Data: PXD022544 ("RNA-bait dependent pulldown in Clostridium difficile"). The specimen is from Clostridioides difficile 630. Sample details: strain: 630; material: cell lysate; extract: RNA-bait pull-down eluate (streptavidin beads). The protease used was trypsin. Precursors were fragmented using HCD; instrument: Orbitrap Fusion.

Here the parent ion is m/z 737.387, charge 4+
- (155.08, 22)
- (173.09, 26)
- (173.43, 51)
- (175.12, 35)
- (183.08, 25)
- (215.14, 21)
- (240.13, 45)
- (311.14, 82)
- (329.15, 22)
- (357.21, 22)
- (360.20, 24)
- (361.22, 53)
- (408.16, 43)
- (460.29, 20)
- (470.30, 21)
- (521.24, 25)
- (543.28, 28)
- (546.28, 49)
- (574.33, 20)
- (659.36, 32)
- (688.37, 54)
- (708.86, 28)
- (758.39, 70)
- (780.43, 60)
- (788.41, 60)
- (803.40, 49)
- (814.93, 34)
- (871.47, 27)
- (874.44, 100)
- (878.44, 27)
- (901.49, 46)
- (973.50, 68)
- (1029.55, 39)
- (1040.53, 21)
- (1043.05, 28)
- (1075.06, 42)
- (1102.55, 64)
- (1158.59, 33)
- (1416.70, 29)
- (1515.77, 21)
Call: EAQLEKVPYM[Oxidation]LIVGEKEVADNNVSVR
Confidence: 99%
Alternatives: none in contention
Mods: oxidation on M10
Formula: C128H212N34O43S
Explained intensity: 70%
Cleavages seen: 15 of 25
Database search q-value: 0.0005
Taxon: Clostridioides difficile
Ion assignments: 173.09 is a2, 175.12 is y1, 183.08 is b2-H2O, 311.14 is b3-H2O, 329.15 is b3, 357.21 is EKV internal, 361.22 is y3, 408.16 is PYM[Oxidation] internal, 460.29 is y4, 470.30 is LEKV internal, 521.24 is PYM[Oxidation]L internal, 574.33 is y5, 688.37 is y6, 708.86 is y13^2, 758.39 is y14^2, 780.43 is b7-H2O, 803.40 is y7, 814.93 is y15^2, 871.47 is y16^2, 874.44 is y8, 973.50 is y9, 1040.53 is b9-H2O, 1043.05 is y19-CH4SO^2, 1075.06 is y19^2, 1102.55 is y10, 1416.70 is y13, 1515.77 is y14